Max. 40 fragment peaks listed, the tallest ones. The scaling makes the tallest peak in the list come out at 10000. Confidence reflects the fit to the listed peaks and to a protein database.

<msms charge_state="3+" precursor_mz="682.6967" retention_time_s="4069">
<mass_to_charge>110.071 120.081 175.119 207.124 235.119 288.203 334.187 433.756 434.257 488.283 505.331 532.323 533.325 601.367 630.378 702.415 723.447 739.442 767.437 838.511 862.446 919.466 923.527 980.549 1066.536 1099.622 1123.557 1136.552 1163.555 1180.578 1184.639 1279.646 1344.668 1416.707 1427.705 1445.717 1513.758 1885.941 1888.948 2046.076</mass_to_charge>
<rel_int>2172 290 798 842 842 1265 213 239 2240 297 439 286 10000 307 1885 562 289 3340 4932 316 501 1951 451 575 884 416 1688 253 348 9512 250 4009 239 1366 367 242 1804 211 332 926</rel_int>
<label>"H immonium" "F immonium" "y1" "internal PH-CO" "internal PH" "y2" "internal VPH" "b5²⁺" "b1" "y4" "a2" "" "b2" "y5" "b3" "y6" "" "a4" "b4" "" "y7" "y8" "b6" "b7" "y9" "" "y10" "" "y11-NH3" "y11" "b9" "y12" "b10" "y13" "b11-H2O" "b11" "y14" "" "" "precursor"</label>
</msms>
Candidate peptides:
1. [TMTpro]-EVPHVGGFGC[Carbamidomethyl]TLAELR: 99%
PTMs: a TMTpro tag on the N-terminus and carbamidomethylation on C10
Formula: C84[13C]7H145N23[15N]2O26S
Calculated monoisotopic mass: 2045.0689 Da
Error: -0.3 ppm
Explained intensity: 96%
Backbone bonds with an ion: 14 of 15
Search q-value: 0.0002
Source protein: Plasma membrane calcium-transporting ATPase 3 (Atp2b3, Q64568)
Protein's organism: Rattus norvegicus
Observed mass: 2045.068 Da
Residues whose order the peaks leave open: A13-E14

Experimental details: Source species: Rattus norvegicus. Recorded for this sample: material: hippocampus; time: aged (70 weeks old at start); tmt mix: ethanol gavage and water gavage rats; fraction: 1. enzyme=trypsin. Acquisition was done on Q Exactive HF.